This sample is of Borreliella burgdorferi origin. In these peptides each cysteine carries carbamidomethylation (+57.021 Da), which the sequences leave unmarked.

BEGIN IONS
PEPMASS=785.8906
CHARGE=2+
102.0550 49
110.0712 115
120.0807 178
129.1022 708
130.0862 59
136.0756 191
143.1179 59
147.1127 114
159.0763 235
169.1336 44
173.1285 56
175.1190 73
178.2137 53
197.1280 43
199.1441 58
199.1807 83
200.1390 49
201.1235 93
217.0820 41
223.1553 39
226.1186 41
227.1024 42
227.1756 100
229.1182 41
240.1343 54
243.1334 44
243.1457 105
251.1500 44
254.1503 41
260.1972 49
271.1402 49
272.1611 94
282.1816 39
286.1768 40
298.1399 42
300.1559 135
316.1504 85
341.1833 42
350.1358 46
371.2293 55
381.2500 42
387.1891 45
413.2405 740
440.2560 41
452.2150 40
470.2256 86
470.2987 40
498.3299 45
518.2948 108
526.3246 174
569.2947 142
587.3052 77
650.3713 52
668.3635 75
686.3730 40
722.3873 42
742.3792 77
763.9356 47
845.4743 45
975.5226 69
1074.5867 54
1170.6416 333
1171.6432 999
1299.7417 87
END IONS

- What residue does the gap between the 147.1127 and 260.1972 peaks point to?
  Delta = 113.0845; match: leucine or isoleucine (L/I) (residue mass 113.0841).

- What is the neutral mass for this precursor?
  Evaluating 2 × (m/z − 1.00728) gives 1569.767 Da.

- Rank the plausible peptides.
  KNGLLDFLNS(+79.97)EIK (very high, 99%)

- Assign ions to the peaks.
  {"102.0550": "immonium E", "120.0807": "immonium F", "129.1022": "y(1)-H2O", "130.0862": "y(1)-NH3", "147.1127": "y(1)", "226.1186": "b(2)-NH3", "243.1457": "b(2)", "260.1972": "y(2)", "272.1611": "a(3)", "300.1559": "b(3)", "371.2293": "y(3)-H2O", "413.2405": "b(4)", "498.3299": "a(5)", "526.3246": "b(5)", "587.3052": "y(10)-H3PO4²⁺"}

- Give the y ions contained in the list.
  y1 and y2.

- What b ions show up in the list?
  b2, b3, b4 and b5.

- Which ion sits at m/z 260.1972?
  The ion y(2) accounts for m/z 260.1972: the last 2 residues (IK), charge 1+.

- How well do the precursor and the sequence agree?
  With a calculated m/z of 785.8975, the error comes to -8.7 ppm.